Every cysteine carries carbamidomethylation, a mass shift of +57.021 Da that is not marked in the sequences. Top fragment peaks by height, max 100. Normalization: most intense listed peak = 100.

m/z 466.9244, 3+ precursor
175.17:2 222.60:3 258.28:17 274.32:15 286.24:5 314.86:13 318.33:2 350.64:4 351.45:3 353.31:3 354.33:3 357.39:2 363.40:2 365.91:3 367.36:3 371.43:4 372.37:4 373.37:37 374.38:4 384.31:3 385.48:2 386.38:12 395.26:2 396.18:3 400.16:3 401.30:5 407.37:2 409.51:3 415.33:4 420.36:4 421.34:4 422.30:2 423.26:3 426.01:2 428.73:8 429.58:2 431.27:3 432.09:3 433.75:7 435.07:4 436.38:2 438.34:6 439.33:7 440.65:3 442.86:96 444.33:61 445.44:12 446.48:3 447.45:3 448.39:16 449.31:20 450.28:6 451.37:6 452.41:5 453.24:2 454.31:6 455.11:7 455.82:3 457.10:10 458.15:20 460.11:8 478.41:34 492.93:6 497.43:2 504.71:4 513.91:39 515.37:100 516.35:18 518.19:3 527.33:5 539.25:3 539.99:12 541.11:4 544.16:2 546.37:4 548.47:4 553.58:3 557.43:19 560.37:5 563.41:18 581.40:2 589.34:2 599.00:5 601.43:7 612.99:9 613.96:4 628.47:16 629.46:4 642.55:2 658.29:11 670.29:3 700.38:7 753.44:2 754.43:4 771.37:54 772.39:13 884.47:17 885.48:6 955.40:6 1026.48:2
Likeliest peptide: DGLEDQLLAAVVR (prob. 99%)
Modifications: none; Monoisotopic mass: 1397.7514 Da; Error: -0.1 ppm; Backbone bonds with an ion: 8 of 12; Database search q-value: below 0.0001
Peak annotations: 175.17 y1, 274.32 y2, 373.37 y3, 444.33 y4, 515.37 y5, 628.47 y6, 314.86 y6++, 557.43 y10++, 286.24 b3, 658.29 b6, 771.37 b7, 386.38 b7++, 884.47 b8, 442.86 b8++, 478.41 b9++, 1026.48 b10, 513.91 b10++, 563.41 b11++, 612.99 b12++, 258.28 a3 or y5++, 374.38 y3 M+1, 445.44 y4 M+1, 516.35 y5 M+1, 629.46 y6 M+1, 772.39 b7 M+1, 885.48 b8 M+1

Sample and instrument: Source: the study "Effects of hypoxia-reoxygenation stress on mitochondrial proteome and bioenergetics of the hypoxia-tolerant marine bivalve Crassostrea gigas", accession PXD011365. Taxonomy: Magallana gigas. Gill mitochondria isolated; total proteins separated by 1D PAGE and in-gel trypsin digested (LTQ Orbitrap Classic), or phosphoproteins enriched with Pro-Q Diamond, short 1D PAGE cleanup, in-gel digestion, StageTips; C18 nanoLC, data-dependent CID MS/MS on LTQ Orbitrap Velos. Recorded for this sample: material: gill mitochondria; extract: phosphoprotein-enriched mitochondrial proteins. Enzyme: trypsin. Expect fragment mass errors of up to 0.5 m/z.